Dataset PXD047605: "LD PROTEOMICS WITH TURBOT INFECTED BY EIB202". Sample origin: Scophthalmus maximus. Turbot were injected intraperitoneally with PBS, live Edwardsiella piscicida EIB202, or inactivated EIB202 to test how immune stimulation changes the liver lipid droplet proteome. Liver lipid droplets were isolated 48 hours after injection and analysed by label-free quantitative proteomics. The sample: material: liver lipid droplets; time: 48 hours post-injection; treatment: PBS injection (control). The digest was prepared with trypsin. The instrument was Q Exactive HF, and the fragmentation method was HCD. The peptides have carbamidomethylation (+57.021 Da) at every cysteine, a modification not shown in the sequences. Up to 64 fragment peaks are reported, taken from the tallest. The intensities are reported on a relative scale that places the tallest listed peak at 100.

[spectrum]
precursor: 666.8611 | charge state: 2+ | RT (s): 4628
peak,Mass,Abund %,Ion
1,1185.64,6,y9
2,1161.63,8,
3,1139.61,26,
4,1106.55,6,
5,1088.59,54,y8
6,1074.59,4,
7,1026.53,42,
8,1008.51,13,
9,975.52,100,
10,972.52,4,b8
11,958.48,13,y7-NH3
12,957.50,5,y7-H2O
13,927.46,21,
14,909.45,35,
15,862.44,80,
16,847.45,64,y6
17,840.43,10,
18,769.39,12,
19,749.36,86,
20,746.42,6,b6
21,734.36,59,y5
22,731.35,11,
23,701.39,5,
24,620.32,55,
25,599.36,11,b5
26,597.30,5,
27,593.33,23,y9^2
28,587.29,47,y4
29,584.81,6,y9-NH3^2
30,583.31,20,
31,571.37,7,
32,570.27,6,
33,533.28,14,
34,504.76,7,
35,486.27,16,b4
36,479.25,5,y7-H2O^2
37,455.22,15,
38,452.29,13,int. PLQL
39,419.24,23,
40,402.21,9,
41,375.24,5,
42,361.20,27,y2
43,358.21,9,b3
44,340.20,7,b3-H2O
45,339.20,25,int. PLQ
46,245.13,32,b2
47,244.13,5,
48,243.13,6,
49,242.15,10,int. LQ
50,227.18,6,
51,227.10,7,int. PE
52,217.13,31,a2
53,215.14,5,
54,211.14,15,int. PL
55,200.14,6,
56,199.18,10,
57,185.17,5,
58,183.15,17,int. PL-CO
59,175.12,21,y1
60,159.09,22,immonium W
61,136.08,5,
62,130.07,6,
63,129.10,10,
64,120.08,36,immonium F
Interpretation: FPLQLFPEWR
Estimated probability: 99%
Calculated monoisotopic mass: 1331.7026 Da
Precursor error: +3.8 ppm
Intensity explained: 46%
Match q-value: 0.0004
Observed mass: 1331.708 Da
Specificity: one end was not made by the enzyme
Order taken from the database: P7-E8